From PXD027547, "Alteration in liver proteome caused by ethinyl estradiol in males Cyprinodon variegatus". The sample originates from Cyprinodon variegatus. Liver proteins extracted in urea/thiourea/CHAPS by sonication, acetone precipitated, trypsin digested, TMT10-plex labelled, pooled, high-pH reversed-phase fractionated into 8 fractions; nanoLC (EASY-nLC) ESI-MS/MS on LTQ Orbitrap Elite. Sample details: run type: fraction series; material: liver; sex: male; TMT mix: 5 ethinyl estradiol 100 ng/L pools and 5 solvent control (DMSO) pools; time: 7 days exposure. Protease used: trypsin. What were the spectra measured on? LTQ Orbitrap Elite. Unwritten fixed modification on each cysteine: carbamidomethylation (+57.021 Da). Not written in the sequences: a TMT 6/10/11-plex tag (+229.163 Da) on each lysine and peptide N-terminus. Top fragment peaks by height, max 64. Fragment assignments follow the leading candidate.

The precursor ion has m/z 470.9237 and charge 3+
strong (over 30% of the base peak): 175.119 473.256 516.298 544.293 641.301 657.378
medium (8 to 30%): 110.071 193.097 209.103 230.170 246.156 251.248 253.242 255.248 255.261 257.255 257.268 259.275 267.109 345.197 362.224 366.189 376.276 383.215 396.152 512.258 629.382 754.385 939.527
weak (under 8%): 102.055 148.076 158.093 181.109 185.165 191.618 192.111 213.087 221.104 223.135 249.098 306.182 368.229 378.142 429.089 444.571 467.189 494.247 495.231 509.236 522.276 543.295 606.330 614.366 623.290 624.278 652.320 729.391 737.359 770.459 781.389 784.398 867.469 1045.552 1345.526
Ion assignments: 175.119 = y1; 246.156 = y2; 383.215 = y3; 192.111 = y3 2+; 512.258 = y4; 641.301 = y5; 754.385 = y6; 867.469 = y7; 345.197 = b1; 473.256 = b2; 544.293 = b3; 657.378 = b4; 770.459 = b5; 158.093 = y1-NH3; 366.189 = y3-NH3; 494.247 = y4-H2O; 495.231 = y4-NH3; 623.290 = y5-H2O; 624.278 = y5-NH3; 737.359 = y6-NH3; 516.298 = a3; 629.382 = a4; 181.109 = internal-HA-CO; 209.103 = internal-HA; 249.098 = internal-EH-H2O; 267.109 = internal-EH; 378.142 = internal-EEH-H2O; 396.152 = internal-EEH; 467.189 = internal-EEHA; 509.236 = internal-IEEH; 102.055 = imm E; 110.071 = imm H; 230.170 = tag ion
Rank 1: DQALIEEHAR - near certain, 99%
Modifications: only the fixed ones | Bond coverage: 9 of 9 | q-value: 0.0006 | Residues the ladder does not order: none